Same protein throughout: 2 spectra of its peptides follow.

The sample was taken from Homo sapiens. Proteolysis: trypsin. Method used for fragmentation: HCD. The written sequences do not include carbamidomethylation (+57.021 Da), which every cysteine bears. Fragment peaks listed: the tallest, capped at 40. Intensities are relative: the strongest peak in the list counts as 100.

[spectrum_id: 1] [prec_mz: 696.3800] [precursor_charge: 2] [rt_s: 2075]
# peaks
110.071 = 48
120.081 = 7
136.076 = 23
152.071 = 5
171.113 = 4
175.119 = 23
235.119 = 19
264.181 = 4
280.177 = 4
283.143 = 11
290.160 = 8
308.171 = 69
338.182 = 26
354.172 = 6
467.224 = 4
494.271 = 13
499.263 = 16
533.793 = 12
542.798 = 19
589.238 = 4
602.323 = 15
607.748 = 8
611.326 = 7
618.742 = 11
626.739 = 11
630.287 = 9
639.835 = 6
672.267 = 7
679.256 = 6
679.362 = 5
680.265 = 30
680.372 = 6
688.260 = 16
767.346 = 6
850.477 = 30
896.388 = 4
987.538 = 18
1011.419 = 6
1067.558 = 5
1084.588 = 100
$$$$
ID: IGHPHGLQITYR [secure]
Annotation: {"175.119": "y1", "338.182": "y2", "680.372": "y5", "850.477": "y7", "987.538": "y8", "494.271": "y8^2", "1084.588": "y9", "542.798": "y9^2", "611.326": "y10^2", "639.835": "y11^2", "171.113": "b2", "308.171": "b3", "1067.558": "y9-NH3", "533.793": "y9-H2O^2", "602.323": "y10-H2O^2", "290.160": "b3-H2O", "280.177": "a3", "235.119": "int HP", "110.071": "imm. H", "136.076": "imm. Y"}

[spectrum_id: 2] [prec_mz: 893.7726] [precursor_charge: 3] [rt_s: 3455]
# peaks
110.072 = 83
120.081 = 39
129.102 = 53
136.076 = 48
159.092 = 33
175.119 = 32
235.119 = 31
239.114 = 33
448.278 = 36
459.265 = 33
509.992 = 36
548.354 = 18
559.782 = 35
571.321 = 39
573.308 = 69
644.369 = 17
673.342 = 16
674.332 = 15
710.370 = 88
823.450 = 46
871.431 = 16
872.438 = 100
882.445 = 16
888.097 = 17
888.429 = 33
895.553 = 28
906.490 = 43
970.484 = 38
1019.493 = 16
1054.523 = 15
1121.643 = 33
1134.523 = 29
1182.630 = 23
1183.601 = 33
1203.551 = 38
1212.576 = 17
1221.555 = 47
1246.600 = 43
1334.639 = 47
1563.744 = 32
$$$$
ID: SVRLDFWDDSIVEFM(+15.99)IHNGNLR [secure]
Annotation: {"175.119": "y1", "459.265": "y4", "573.308": "y5", "710.370": "y6", "823.450": "y7", "970.484": "y8", "1246.600": "y10", "673.342": "y11^2", "888.429": "y15^2", "571.321": "b5", "1019.493": "b8", "1134.523": "b9", "1221.555": "b10", "1334.639": "b11", "906.490": "y8-CH4SO", "1203.551": "b10-H2O", "872.438": "precursor-CH4SO^3", "888.097": "precursor-NH3^3", "110.072": "imm. H", "120.081": "imm. F", "159.092": "imm. W"}

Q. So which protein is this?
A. Arf-GAP with dual PH domain-containing protein 2 (ADAP2, Q9NPF8).

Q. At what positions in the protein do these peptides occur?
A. SVRLDFWDDSIVEFMIHNGNLR (63-84), IGHPHGLQITYR (192-203).

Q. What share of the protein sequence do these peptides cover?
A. 34 of 381 residues; coverage 9%.